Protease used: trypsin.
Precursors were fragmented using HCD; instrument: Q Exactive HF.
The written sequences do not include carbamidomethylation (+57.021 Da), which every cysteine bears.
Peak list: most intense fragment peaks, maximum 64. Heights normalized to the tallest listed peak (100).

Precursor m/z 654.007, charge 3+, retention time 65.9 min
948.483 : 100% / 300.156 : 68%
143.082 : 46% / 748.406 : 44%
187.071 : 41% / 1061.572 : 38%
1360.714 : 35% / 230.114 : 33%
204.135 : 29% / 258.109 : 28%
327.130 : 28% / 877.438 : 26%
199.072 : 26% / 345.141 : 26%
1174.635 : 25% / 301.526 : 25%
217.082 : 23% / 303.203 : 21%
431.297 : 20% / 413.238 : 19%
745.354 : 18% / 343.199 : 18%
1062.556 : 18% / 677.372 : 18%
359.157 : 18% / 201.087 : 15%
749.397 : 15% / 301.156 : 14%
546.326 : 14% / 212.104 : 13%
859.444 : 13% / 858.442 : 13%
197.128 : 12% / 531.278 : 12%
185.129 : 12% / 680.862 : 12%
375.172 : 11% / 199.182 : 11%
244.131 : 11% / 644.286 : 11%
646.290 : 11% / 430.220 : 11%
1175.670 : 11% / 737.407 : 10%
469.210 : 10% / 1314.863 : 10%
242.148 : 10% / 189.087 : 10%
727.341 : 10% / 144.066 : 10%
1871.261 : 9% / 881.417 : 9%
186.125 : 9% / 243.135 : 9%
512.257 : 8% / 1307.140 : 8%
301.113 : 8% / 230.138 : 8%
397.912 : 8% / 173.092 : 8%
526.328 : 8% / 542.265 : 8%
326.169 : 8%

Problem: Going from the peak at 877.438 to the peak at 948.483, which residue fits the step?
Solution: Gap 71.045: alanine (A), residue mass 71.037.

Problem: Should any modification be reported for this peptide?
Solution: None to report.

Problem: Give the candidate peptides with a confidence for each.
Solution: AADTQIGELIAEAMDKVGK (99%)

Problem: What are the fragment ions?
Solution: b2 at 143.082, internal AE-CO at 173.092, internal IA at 185.129, y2-H2O at 186.125, internal AD at 187.071, internal DT-CO at 189.087, internal DT-H2O at 199.072, internal AE at 201.087, y2 at 204.135, internal DT at 217.082, a3 at 230.114, internal EL at 243.135, internal DK at 244.131, b3 at 258.109, internal IGE at 300.156, y3 at 303.203, internal DTQ-H2O at 327.130, internal TQI at 343.199, internal DTQ at 345.141, b4 at 359.157, internal MDK at 375.172, internal IGEL at 413.238, y8-H2O++ at 430.220, y4 at 431.297, b5-H2O at 469.210, y5 at 546.326, y6 at 677.372, y13++ at 680.862, y14++ at 737.407, y7 at 748.406, y8-H2O at 859.444, y8 at 877.438, y9 at 948.483, y10 at 1061.572, y13 at 1360.714

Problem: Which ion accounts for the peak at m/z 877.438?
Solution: m/z 877.438 is due to y8, that is, the last 8 residues (EAMDKVGK), charge 1+.

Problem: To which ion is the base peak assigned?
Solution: At m/z 948.483 the ion is y9, which denotes the last 9 residues (AEAMDKVGK), charge 1+.